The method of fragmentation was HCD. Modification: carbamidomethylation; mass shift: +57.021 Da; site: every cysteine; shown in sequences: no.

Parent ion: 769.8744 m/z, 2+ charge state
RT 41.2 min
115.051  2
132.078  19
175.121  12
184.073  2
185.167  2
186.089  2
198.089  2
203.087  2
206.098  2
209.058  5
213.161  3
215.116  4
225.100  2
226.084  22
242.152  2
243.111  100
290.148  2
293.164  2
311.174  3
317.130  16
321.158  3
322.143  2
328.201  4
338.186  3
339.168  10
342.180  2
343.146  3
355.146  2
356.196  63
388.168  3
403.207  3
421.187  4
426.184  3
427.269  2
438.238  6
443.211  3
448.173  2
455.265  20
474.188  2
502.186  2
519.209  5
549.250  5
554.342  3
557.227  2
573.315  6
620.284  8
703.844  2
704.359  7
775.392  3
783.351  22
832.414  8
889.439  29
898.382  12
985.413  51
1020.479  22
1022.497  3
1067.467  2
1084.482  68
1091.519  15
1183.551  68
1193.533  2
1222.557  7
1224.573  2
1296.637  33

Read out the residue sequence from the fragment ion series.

Given a precursor m/z of 769.8744 and a charge of 2+, the neutral mass equals 1537.734 Da.

From a start of water plus a proton (19.018), the y ions read from the C-terminal end:
y1 175.121: +156.103 = R
y2 290.148: +115.027 = D
y3 421.187: +131.039 = M
y4 549.250: +128.063 = Q
y5 620.284: +71.034 = A
y6 783.351: +163.067 = Y
y7 898.382: +115.031 = D
y8 985.413: +87.031 = S
y9 1084.482: +99.069 = V
y10 1183.551: +99.069 = V
y11 1296.637: +113.086 = L/I
The gap from the last y ion to the whole peptide (MH+) is 242.10, which corresponds to tentatively N + Q, order unknown

Series: b; read from: N-terminus; start: a proton (1.007):
b2 243.111: +242.104 = tentatively N + Q, order unknown
b3 356.196: +113.085 = L/I
b4 455.265: +99.069 = V

Result: {242.104}LVVSDYAQMDR, incomplete where a mass is shown. Each L may be isoleucine.

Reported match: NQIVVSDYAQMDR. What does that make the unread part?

Gap 242.104 -> NQ (242.102)
Peptide mass: 1537.719 Da (calculated).

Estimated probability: 99%
Peak identities: {"175.12": "y1", "185.17": "IV-28 internal", "213.16": "IV internal", "215.12": "a2", "225.10": "b2-18", "226.08": "b2-17", "242.15": "QI internal", "243.11": "b2", "290.15": "y2", "328.20": "a3", "338.19": "b3-18", "339.17": "b3-17", "356.20": "b3", "421.19": "y3", "427.27": "a4", "438.24": "b4-17", "455.27": "b4", "549.25": "y4", "620.28": "y5", "703.84": "y12-18^2+", "783.35": "y6", "898.38": "y7", "985.41": "y8", "1084.48": "y9", "1183.55": "y10", "1296.64": "y11"}